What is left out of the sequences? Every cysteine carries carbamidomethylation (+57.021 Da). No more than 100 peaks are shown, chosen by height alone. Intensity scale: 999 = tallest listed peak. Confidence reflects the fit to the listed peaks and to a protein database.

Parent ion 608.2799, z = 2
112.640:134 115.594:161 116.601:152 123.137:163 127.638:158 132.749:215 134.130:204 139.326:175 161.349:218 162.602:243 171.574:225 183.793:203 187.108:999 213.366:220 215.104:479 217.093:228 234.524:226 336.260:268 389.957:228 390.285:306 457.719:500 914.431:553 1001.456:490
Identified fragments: [(914.431, "y8"), (457.719, "y8²⁺"), (1001.456, "y9 +S"), (215.104, "b2 +DV"), (187.108, "a2")]
First choice: DVSPDYYSAAK
Match probability: 0.60
Neutral mass: 1214.545 Da

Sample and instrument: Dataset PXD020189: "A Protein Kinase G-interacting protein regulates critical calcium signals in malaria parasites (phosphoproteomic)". Sample species: Plasmodium berghei ANKA. Digest: trypsin. For these measurements the instrument was Orbitrap Fusion Lumos.